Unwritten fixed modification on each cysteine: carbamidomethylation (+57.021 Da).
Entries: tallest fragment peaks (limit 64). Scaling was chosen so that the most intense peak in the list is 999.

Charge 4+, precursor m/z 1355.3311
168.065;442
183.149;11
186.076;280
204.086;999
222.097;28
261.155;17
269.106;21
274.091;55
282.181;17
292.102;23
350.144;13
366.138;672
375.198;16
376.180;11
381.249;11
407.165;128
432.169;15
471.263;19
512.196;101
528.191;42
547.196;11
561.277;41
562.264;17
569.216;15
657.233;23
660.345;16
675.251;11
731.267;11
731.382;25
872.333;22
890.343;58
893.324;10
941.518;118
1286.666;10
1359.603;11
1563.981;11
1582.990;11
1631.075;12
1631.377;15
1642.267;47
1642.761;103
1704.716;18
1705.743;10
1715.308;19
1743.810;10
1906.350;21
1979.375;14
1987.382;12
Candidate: MHYDQSQPPYYNVTAMNVPIAVWNGGK, glycosylated (about 2337 Da of glycan, composition uncertain), taking the precursor as the M+1 isotope peak
Certainty: probable
Identified fragments:
168.065;442 oxonium HexNAc-2H2O
183.149;11 unknown
186.076;280 oxonium HexNAc-H2O
204.086;999 oxonium HexNAc
222.097;28 unknown
261.155;17 y3
269.106;21 b2
274.091;55 unknown
282.181;17 internal PIA
292.102;23 unknown
350.144;13 unknown
366.138;672 oxonium HexHexNAc
375.198;16 y4
376.180;11 unknown
381.249;11 internal VPIA
407.165;128 unknown
432.169;15 b3
471.263;19 y9++
512.196;101 oxonium HexHexNAcFuc
528.191;42 oxonium Hex2HexNAc
547.196;11 b4
561.277;41 y5
562.264;17 unknown
569.216;15 unknown
657.233;23 unknown
660.345;16 y6
675.251;11 b5
731.267;11 unknown
731.382;25 y7
872.333;22 b7-H2O
890.343;58 b7
893.324;10 unknown
941.518;118 y9
1286.666;10 unknown
1359.603;11 unknown
1563.981;11 unknown
1582.990;11 unknown
1631.075;12 unknown
1631.377;15 unknown
1642.267;47 Y1++
1642.761;103 Y1++ 13C
1704.716;18 unknown
1705.743;10 unknown
1715.308;19 unknown
1743.810;10 Y2++
1906.350;21 unknown
1979.375;14 unknown
1987.382;12 unknown

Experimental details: The digesting enzyme was trypsin. The experiment used HCD for fragmentation.